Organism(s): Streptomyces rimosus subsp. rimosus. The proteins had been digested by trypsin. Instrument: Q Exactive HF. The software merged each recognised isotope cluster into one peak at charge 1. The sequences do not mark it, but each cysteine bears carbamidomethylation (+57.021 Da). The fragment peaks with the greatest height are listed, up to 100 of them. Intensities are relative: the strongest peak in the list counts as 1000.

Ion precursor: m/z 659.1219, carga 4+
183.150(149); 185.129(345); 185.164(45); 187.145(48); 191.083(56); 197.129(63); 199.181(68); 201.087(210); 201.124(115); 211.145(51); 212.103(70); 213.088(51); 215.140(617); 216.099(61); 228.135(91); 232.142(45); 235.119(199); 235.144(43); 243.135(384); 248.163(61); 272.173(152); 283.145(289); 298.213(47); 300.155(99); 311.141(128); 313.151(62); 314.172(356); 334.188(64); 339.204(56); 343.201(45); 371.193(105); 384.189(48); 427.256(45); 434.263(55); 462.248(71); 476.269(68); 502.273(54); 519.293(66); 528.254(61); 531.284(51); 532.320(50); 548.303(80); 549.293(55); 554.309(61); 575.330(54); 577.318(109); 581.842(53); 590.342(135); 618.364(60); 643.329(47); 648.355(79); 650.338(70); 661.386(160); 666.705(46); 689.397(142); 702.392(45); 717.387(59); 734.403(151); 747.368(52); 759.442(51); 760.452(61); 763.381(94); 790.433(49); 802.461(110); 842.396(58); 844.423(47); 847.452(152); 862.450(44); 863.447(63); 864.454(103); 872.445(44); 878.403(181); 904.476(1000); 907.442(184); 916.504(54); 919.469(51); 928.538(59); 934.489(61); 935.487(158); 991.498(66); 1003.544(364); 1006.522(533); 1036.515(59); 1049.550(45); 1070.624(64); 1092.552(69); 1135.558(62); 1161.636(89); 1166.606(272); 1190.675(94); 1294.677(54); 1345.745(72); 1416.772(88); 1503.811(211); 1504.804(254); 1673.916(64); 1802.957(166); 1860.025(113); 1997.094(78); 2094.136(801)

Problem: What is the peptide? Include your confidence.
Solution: LEALLPHVQKPIQYVGGELNSTVK [near certain, 99%]

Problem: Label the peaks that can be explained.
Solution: 904.476: y9 | 2094.136: y19 | 215.140: a2 | 243.135: b2 | 1003.544: y10 | 314.172: b3 | 1166.606: y11 | 1504.804: y14 | 661.386: y6 | 847.452: y8 | 590.342: int PHVQK | 1860.025: y17 | 300.155: int GEL | 548.303: y5 | 1997.094: y18 | 462.248: int PHVQ | 334.188: int PHV | 339.204: int PIQ | 434.263: y4 | 1294.677: y12 | 502.273: y10 2+ | 790.433: y7 | 298.213: int ALL | 427.256: b4